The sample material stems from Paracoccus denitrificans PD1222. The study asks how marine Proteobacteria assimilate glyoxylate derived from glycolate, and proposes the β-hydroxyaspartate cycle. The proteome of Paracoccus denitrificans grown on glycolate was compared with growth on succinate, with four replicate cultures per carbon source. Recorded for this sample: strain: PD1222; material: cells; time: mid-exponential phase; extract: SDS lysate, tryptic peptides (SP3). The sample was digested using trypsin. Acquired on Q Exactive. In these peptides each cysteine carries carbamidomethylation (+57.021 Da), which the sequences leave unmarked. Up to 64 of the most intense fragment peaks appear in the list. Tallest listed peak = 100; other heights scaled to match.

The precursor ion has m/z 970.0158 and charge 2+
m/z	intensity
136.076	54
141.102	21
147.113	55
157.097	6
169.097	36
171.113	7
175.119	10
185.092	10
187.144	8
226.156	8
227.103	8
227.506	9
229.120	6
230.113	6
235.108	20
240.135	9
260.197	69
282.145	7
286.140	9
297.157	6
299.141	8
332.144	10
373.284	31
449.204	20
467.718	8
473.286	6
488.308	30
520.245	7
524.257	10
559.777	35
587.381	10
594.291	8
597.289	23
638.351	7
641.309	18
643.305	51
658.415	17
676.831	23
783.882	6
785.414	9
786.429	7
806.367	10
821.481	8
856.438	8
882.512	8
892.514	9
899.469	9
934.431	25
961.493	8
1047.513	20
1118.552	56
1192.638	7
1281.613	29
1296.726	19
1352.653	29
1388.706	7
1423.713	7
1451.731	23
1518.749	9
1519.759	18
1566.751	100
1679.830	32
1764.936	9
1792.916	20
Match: LREEDYQLAYAVDILK [0.99]
Calculated mass: 1938.0098 Da; Mass error: +3.7 ppm; Matched intensity: 74%; Bonds covered: 11 of 15; From protein: Carboxyl-terminal protease (Pden_2508, A1B501); Location: 424-439; Organism: Paracoccus denitrificans; Stretches of unproven order: L1-D5
Ions assigned:
147.113: y1
260.197: y2
373.284: y3
488.308: y4
587.381: y5
658.415: y6
821.481: y7
892.514: y8
1296.726: y11
643.305: b5
806.367: b6
934.431: b7
1047.513: b8
524.257: b8^2
1118.552: b9
559.777: b9^2
1281.613: b10
641.309: b10^2
1352.653: b11
676.831: b11^2
1451.731: b12
1566.751: b13
783.882: b13^2
1679.830: b14
1792.916: b15
961.493: parent-17^2
171.113: int AV
229.120: int DI
235.108: int AY
286.140: int AVD
449.204: int YAVD
520.245: int DYQL
136.076: imm. Y